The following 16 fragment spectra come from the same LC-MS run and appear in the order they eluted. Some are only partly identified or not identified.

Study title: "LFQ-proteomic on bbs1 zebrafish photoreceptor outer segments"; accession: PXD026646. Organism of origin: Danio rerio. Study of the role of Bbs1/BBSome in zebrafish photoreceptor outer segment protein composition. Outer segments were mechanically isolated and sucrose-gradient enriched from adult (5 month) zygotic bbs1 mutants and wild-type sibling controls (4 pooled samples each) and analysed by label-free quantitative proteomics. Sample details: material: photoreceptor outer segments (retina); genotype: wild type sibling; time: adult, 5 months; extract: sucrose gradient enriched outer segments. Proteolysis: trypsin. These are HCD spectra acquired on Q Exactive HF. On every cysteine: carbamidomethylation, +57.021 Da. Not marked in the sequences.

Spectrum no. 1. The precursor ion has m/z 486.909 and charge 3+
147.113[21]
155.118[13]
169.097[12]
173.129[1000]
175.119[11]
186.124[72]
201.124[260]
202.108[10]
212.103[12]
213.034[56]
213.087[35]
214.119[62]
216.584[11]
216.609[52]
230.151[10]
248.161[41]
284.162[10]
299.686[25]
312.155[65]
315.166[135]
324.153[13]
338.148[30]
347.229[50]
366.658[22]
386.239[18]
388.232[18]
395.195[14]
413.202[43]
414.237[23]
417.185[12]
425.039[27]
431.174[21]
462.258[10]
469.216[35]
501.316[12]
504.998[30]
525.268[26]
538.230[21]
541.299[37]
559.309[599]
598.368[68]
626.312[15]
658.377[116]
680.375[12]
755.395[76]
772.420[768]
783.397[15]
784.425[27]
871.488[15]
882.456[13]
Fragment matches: [(175.119, "y1 +R"), (388.232, "y3 +NV"), (501.316, "y4 +I"), (598.368, "y5 +P"), (299.686, "y5 2+"), (784.425, "y7 +GE"), (212.103, "b2 +QT[Dehydrated]"), (538.230, "b4 +YY"), (338.148, "b5 2+ +H"), (366.658, "b6 2+ +G"), (431.174, "b7 2+ +E")]
Candidate: QT[Dehydrated]YYHGEPINVR (prob. 30%)

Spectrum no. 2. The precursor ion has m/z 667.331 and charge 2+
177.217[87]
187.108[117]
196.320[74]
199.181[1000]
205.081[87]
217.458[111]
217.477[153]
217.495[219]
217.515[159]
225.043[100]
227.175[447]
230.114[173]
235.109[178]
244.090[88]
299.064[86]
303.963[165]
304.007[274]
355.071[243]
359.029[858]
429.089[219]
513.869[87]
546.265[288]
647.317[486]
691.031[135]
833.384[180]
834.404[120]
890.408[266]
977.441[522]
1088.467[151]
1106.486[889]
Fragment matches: [(546.265, "y5"), (647.317, "y6 +T"), (833.384, "y7 +W"), (890.408, "y8 +G"), (977.441, "y9 +S"), (1106.486, "y10 +E"), (227.175, "b2 +II"), (1088.467, "y10-H2O"), (199.181, "a2"), (230.114, "int(TGA)"), (244.090, "int(NE)")]
Candidate: IIESGWTGANER at M+1 (prob. 99%)
Theoretical neutral mass: 1331.6470 Da

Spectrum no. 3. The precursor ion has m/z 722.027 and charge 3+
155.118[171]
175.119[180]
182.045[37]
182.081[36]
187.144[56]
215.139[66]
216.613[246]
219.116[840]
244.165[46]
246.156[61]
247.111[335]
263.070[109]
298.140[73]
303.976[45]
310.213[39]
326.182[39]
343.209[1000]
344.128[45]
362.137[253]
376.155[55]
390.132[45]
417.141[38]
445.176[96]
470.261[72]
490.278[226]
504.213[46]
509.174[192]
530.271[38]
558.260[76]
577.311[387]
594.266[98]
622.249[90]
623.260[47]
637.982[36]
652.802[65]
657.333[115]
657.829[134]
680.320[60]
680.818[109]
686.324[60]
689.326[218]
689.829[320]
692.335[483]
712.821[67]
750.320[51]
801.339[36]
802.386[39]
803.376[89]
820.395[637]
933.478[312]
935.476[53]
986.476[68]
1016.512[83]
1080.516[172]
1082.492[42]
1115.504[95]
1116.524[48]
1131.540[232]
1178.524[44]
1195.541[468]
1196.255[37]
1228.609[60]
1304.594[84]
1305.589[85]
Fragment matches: [(175.119, "y1 +R"), (246.156, "y2 +A"), (343.209, "y3 +P"), (490.278, "y4 +F"), (577.311, "y5 +S"), (692.335, "y6 +D"), (820.395, "y7 +Q"), (933.478, "y8 +L"), (1080.516, "y9 +M[Oxidation]"), (1195.541, "y10 +D"), (326.182, "y3-NH3"), (802.386, "y7-H2O"), (803.376, "y7-NH3"), (1016.512, "y9-CH4SO"), (1131.540, "y10-CH4SO"), (1178.524, "y10-NH3"), (263.070, "int(DM[Oxidation])"), (362.137, "int(VDM[Oxidation])"), (376.155, "int(DM[Oxidation]L)"), (504.213, "int(DM[Oxidation]LQ)")]
Candidate: HTELKKMVDM[Oxidation]LQDSFPAR at M+2 (prob. 90%)
Theoretical neutral mass: 2161.0660 Da

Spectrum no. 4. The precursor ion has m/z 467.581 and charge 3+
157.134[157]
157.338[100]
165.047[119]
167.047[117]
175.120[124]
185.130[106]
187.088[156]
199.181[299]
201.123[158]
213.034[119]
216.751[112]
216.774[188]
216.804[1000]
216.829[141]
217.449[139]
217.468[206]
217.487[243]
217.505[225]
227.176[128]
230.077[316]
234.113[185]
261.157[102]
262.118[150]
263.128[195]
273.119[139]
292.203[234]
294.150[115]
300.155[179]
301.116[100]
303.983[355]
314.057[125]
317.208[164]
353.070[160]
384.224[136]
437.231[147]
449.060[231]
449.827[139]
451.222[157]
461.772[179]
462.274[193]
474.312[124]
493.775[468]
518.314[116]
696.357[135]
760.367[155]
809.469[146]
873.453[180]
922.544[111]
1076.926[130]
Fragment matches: [(294.150, "y2 +M[Oxidation]K"), (760.367, "y6"), (873.453, "y7 +L"), (437.231, "y7 2+"), (493.775, "y8 2+ +L"), (230.077, "b3 +GGD"), (301.116, "b4 +A"), (922.544, "y8-CH4SO"), (461.772, "y8-CH4SO 2+"), (273.119, "a4"), (462.274, "y8-CH4SO 2+ M+1")]
Candidate: GGDALLLDHTLM[Oxidation]K at M+1 (prob. 99%)
Theoretical neutral mass: 1398.7177 Da

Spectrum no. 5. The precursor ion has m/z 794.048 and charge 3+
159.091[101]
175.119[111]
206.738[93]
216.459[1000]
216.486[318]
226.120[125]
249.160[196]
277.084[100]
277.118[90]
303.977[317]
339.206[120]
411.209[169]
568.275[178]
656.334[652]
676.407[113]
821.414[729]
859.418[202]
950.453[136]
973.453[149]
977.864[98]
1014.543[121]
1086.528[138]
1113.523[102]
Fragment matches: [(175.119, "y1 +R"), (568.275, "y4 +YTE"), (821.414, "y7 +PGV"), (411.209, "y7 2+"), (950.453, "y8 +E"), (1113.523, "y9 +Y"), (676.407, "b6")]
Candidate: VVHIINAEM[Oxidation]ENYEPGVYTER at M+1 (prob. 90%)
Theoretical neutral mass: 2378.1213 Da

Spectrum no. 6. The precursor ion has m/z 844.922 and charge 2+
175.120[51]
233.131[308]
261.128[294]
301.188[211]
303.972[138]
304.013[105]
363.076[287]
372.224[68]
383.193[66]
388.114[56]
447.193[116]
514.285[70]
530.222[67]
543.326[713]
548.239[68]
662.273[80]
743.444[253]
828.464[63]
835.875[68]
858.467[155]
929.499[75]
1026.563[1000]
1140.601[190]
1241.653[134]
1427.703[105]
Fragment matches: [(175.120, "y1 +R"), (543.326, "y5"), (743.444, "y7 +SL"), (858.467, "y8 +D"), (929.499, "y9 +A"), (1026.563, "y10 +P"), (1140.601, "y11 +N"), (1241.653, "y12 +T"), (1427.703, "y14 +GE"), (261.128, "b2 +M[Oxidation]L"), (447.193, "b4 +GE"), (548.239, "b5 +T"), (662.273, "b6 +N"), (372.224, "y3-NH3"), (383.193, "b4-CH4SO"), (530.222, "b5-H2O"), (233.131, "a2")]
Candidate: M[Oxidation]LGETNPADSLPGTIR at M+1 (prob. 99%)
Theoretical neutral mass: 1686.8247 Da

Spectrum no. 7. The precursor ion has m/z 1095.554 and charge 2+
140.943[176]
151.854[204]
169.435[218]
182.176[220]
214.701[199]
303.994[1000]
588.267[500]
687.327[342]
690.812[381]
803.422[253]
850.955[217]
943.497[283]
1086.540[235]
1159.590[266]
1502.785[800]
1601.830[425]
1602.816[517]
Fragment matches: [(803.422, "y7"), (1159.590, "y10 +NEI"), (1502.785, "y13 +TEL"), (1601.830, "y14 +V"), (850.955, "y15 2+ +V"), (943.497, "y17 2+ +GQ"), (588.267, "b6"), (687.327, "b7 +V"), (1086.540, "precursor-NH3 2+")]
Candidate: STDGQVVTELNEITTNDKPK at M+1 (prob. 90%)
Theoretical neutral mass: 2188.0859 Da

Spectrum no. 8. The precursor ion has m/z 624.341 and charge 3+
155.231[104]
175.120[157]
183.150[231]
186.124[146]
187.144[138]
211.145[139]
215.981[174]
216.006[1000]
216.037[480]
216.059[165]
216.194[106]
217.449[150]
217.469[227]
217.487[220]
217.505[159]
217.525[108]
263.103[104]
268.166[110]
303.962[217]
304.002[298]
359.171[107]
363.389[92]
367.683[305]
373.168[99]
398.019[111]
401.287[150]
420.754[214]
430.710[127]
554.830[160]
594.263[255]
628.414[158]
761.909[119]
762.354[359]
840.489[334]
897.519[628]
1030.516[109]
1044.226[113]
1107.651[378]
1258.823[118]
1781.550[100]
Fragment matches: [(175.120, "y1 +R"), (401.287, "y3 +LL"), (628.414, "y5 +QV"), (840.489, "y7 +PD"), (420.754, "y7 2+"), (897.519, "y8 +G"), (1107.651, "y10 +PL"), (594.263, "b5"), (762.354, "b7 +PA"), (373.168, "b7-NH3 2+"), (268.166, "int(PLG)")]
Candidate: LDNHNPAPLGPDQVLLR at M+2 (prob. 90%)
Theoretical neutral mass: 1867.9904 Da

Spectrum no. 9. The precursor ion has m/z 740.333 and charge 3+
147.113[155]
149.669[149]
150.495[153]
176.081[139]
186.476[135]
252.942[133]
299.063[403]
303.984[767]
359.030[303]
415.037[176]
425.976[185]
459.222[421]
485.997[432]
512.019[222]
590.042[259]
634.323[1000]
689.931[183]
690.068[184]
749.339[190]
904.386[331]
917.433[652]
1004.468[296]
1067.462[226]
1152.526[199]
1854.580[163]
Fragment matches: [(147.113, "y1 +K"), (634.323, "y5"), (749.339, "y6 +D"), (917.433, "y8 +PA"), (459.222, "y8 2+"), (1004.468, "y9 +S"), (904.386, "b9"), (1067.462, "b10 +Y")]
Candidate: QAM[Oxidation]DQISGGYFSPADPDQFK at M+1 (prob. 90%)
Theoretical neutral mass: 2216.9684 Da

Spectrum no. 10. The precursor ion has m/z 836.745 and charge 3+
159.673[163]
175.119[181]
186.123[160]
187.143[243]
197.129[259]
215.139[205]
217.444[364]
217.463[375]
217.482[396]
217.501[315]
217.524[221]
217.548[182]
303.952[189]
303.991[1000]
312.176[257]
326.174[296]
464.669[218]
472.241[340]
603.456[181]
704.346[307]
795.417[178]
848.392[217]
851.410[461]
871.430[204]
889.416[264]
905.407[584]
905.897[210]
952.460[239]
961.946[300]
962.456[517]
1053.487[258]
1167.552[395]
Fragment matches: [(175.119, "y1 +R"), (312.176, "y2 +H"), (704.346, "y5 +TQY"), (851.410, "y6 +F"), (952.460, "y7 +T"), (1167.552, "y9 +NT"), (848.392, "y14 2+"), (905.407, "y15 2+ +N"), (961.946, "y16 2+ +L"), (215.139, "b2 +LT"), (472.241, "b4 +EQ"), (197.129, "b2-H2O"), (326.174, "b3-H2O"), (795.417, "b7-NH3"), (187.143, "a2")]
Candidate: LTEQLLNANDDINTTFTQYHR at M+1 (prob. 99%)
Theoretical neutral mass: 2506.2088 Da

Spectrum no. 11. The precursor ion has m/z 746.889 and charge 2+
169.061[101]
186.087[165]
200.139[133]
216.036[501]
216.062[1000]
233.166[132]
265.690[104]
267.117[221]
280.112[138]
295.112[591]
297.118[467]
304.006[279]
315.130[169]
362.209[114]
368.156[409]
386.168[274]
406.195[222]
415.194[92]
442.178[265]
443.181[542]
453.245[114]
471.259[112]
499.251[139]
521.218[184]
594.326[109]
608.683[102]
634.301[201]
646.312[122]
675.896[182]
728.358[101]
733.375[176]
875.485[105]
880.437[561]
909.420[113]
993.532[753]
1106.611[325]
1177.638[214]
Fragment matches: [(406.195, "y4"), (521.218, "y5 +D"), (634.301, "y6 +I"), (733.375, "y7 +V"), (880.437, "y8 +F"), (993.532, "y9 +I"), (1106.611, "y10 +I"), (1177.638, "y11 +A"), (315.130, "b3 +EGQ"), (386.168, "b4 +A"), (499.251, "b5 +I"), (169.061, "b2-H2O"), (297.118, "b3-H2O"), (368.156, "b4-H2O"), (594.326, "b6-H2O"), (471.259, "a5"), (186.087, "int(GQ)")]
Candidate: EGQAIIFVIDSGDK at M+1 (prob. 99%)
Theoretical neutral mass: 1490.7617 Da

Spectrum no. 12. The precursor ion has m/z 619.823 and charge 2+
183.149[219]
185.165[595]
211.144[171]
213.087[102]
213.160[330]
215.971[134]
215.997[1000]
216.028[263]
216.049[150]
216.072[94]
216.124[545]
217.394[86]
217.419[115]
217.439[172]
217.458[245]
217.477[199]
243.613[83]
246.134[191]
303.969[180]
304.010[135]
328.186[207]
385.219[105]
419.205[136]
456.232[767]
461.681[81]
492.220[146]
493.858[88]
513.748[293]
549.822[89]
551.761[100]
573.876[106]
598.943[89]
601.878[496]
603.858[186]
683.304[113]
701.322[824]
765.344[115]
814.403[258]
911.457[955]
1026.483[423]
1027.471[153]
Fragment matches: [(385.219, "y3 +THK"), (701.322, "y7"), (814.403, "y8 +L"), (911.457, "y9 +P"), (456.232, "y9 2+"), (1026.483, "y10 +D"), (513.748, "y10 2+"), (213.160, "b2 +VL"), (328.186, "b3 +D"), (683.304, "y7-H2O"), (185.165, "a2"), (183.149, "int(PL-CO)"), (211.144, "int(PL)"), (213.087, "int(DP)")]
Candidate: VLDPLGGSDTHK (prob. 90%)
Theoretical neutral mass: 1237.6303 Da

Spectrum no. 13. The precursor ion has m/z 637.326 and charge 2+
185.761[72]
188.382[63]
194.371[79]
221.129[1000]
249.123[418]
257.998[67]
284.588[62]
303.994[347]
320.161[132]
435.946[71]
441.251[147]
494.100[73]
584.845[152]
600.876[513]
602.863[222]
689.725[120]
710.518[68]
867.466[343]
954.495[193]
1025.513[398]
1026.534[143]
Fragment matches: [(441.251, "y3 +FFK"), (867.466, "y7"), (954.495, "y8 +S"), (249.123, "b2 +TF"), (320.161, "b3 +A"), (221.129, "a2")]
Candidate: TFASPTEVFFK (prob. 80%)

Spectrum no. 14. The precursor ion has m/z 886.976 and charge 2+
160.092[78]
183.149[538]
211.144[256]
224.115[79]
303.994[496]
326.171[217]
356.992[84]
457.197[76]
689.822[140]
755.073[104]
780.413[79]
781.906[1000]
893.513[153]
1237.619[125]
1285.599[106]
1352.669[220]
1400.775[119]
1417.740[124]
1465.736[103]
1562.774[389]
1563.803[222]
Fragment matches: [(780.413, "y7"), (893.513, "y8 +L"), (1237.619, "y11 +SEQ"), (1352.669, "y12 +D"), (1465.736, "y13 +L"), (781.906, "y14 2+ +P"), (211.144, "b2 +PI"), (183.149, "a2"), (326.171, "int(PLD)")]
Candidate: PIPLDSEQLQAFSSLK (prob. 90%)
Theoretical neutral mass: 1771.9356 Da

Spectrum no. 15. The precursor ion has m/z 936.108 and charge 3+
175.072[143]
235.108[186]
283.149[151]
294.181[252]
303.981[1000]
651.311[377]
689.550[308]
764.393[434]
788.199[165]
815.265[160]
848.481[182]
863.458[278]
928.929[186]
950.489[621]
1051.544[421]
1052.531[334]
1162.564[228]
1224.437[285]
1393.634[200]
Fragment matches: [(294.181, "y2 +FK"), (651.311, "y5 +NNE"), (764.393, "y6 +L"), (863.458, "y7 +V"), (950.489, "y8 +S"), (1051.544, "y9 +T"), (175.072, "b2 +SS"), (1162.564, "y10-NH3"), (235.108, "int(SF)")]
Candidate: SSSFSPVHFDSVDFSQTSVLNNEFK at M+1 (prob. 90%)
Theoretical neutral mass: 2804.2930 Da

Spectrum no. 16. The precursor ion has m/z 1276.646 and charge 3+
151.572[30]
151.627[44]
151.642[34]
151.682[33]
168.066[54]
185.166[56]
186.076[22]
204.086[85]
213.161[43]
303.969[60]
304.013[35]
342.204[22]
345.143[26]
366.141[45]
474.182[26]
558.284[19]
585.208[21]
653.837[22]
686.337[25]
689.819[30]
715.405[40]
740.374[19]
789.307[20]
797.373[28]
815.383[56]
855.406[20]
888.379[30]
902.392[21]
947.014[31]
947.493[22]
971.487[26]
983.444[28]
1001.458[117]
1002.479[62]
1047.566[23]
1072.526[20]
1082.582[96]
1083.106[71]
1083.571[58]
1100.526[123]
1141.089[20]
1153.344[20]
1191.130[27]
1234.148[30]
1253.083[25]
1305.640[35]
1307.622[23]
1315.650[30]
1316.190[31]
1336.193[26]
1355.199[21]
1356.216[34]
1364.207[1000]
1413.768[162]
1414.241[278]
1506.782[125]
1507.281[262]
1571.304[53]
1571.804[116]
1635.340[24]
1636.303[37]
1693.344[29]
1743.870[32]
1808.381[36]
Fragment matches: [(715.405, "y7"), (947.014, "y17 2+"), (1082.582, "y20 2+ +ASL"), (1234.148, "y23 2+ +STD"), (1364.207, "y25 2+ +PY"), (1506.782, "y27 2+ +WV"), (1571.304, "y28 2+ +E"), (1635.340, "y29 2+ +Q"), (213.161, "b2 +LV"), (342.204, "b3 +E"), (558.284, "b5 +TD"), (686.337, "b6 +Q"), (815.383, "b7 +E"), (1001.458, "b8 +W"), (1100.526, "b9 +V"), (1355.199, "y25-H2O 2+"), (797.373, "b7-H2O"), (983.444, "b8-H2O"), (185.166, "a2"), (345.143, "int(TDQ)"), (474.182, "int(ETDQ)"), (1507.281, "y27 2+ M+1"), (1571.804, "y28 2+ M+1")]
Candidate: LVETDQEWVPYSTDASLYIRPTFIGTEPSLGVSR at M+1 (prob. 90%)
Theoretical neutral mass: 3825.9101 Da